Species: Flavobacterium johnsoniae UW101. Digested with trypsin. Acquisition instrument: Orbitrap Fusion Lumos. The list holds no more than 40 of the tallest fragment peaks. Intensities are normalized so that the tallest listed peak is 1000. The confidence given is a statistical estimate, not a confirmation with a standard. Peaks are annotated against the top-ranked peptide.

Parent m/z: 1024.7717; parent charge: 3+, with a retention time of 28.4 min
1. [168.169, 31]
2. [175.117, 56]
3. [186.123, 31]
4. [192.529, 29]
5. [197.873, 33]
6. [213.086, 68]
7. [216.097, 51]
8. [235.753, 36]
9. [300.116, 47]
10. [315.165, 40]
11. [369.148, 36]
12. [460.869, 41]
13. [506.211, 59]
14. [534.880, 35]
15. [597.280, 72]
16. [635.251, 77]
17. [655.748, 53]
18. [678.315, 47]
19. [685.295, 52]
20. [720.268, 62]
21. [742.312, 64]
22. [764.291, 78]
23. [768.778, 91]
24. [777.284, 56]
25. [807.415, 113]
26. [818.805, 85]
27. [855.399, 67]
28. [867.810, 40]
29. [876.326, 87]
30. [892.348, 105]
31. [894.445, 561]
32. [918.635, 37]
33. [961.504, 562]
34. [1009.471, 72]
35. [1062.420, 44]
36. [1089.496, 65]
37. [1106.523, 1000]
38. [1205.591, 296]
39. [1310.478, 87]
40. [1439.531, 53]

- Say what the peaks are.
  1106.523: y9
894.445: y7
1205.591: y10
807.415: y6
892.348: b8
768.778: b14-NH3++
876.326: b16-NH3++
1310.478: b12
818.805: b15-H2O++
764.291: b7
635.251: b6
597.280: y4
1009.471: y8
213.086: int(PD)
1089.496: y9-NH3
720.268: b13++
506.211: b5
777.284: b14++
175.117: y1
655.748: b12++
1439.531: b13
216.097: int(QS)
300.116: int(PDS)
1062.420: b10-H2O
315.165: int(TNV)
369.148: b4

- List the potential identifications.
  GSHSHEEQSTDDENTNVVPDSPLYMQR
Est. probability: 0.99

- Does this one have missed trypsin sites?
  Zero missed sites.

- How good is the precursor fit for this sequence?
  Error -7.5 ppm vs. calculated m/z 1024.7794.

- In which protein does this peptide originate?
  L-fucose transporter (Fjoh_4044, A5FCM5), residues 204 to 230.

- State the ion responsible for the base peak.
  You are looking at y9 at m/z 1106.523, which corresponds to the last 9 residues (PDSPLYMQR), charge 1+.